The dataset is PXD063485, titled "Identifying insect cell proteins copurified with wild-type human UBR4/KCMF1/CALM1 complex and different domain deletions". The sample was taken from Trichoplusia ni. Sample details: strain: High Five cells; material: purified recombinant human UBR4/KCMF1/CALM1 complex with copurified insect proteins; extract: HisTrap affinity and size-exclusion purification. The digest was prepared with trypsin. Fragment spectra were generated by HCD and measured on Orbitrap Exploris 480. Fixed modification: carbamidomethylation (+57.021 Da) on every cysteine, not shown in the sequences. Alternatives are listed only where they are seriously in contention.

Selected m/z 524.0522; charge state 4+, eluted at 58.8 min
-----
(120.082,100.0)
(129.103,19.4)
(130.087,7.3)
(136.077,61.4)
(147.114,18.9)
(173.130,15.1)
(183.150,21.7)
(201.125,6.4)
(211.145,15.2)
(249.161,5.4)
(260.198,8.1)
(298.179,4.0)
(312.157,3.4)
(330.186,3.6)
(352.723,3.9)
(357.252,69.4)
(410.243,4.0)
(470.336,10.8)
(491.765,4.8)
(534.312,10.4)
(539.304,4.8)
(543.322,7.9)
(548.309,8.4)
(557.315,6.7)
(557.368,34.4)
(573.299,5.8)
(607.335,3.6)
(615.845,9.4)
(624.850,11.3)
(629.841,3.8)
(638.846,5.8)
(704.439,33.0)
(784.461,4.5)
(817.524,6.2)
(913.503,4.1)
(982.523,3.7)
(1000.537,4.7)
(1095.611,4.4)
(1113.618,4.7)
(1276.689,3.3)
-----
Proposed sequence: EGKIDKLESIYLFSLPIK
Probability correct: 99%
Chemical formula: C99H161N21O28; Calculated mass: 2092.1820 Da; Precursor error: -1.1 ppm; Explained intensity: 88%; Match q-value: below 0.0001; Protein: Small ribosomal subunit protein uS5 (LOC113507345, A0A7E5WYR8); Protein's organism: Trichoplusia ni; Measured neutral mass: 2092.180 Da; Order taken from the database: E1-L7
Identified fragments:
ion	m/z
F immonium	120.082
y_3	357.252
Y immonium	136.077
y_5	557.368
y_6	704.439
internal LP-CO	183.150
y_1-H2O	129.103
y_1	147.114
internal LP	211.145
internal SI-CO	173.130
y_4	470.336
b_10-H2O^2	548.309
y_2	260.198
y_1-NH3	130.087
b_10^2	557.315
internal SI	201.125
y_7	817.524
b_11^2	638.846
b_9-H2O^2	491.765
b_9	1000.537
b_10	1113.618
b_7	784.461
b_10-H2O	1095.611
b_8	913.503
internal SLP	298.179
b_4-H2O	410.243
y_6^2	352.723
b_11-H2O^2	629.841
b_9-H2O	982.523
b_11	1276.689